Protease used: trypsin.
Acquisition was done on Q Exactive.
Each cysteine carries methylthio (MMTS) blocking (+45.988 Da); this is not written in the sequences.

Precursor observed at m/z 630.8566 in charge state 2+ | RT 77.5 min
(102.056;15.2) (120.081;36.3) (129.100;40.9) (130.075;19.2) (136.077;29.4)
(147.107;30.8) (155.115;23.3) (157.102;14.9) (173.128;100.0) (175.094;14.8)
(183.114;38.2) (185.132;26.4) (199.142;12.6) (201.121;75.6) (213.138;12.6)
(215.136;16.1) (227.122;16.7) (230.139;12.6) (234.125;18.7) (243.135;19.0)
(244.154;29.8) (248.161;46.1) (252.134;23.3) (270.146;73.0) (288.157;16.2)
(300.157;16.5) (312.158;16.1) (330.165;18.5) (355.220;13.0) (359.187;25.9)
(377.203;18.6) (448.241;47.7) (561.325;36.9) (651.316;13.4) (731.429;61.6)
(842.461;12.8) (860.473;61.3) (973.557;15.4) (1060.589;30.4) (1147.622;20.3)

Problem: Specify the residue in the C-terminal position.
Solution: K, lysine.

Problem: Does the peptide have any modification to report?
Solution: No reportable modification.

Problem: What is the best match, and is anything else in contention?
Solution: LSSLEVALAETK
Match confidence: very high
Also possible: -

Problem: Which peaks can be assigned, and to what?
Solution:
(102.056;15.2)[immonium E] (120.081;36.3)[?] (129.100;40.9)[?] (130.075;19.2)[?] (136.077;29.4)[?]
(147.107;30.8)[?] (155.115;23.3)[?] (157.102;14.9)[?] (173.128;100.0)[a2] (175.094;14.8)[?]
(183.114;38.2)[b2-H2O] (185.132;26.4)[?] (199.142;12.6)[?] (201.121;75.6)[b2] (213.138;12.6)[?]
(215.136;16.1)[?] (227.122;16.7)[?] (230.139;12.6)[?] (234.125;18.7)[?] (243.135;19.0)[internal LE]
(244.154;29.8)[?] (248.161;46.1)[y2] (252.134;23.3)[?] (270.146;73.0)[b3-H2O] (288.157;16.2)[b3]
(300.157;16.5)[internal EVA] (312.158;16.1)[internal SLE-H2O] (330.165;18.5)[internal SLE] (355.220;13.0)[?] (359.187;25.9)[?]
(377.203;18.6)[y3] (448.241;47.7)[y4] (561.325;36.9)[y5] (651.316;13.4)[?] (731.429;61.6)[y7]
(842.461;12.8)[y8-H2O] (860.473;61.3)[y8] (973.557;15.4)[y9] (1060.589;30.4)[y10] (1147.622;20.3)[y11]

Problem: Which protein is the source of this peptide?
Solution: WIT1/2 N-terminal helical bundle domain-containing protein (KY290_032747, A0ABQ7UEK9), residues 689 to 700; it is shared, with other genes numbering 1.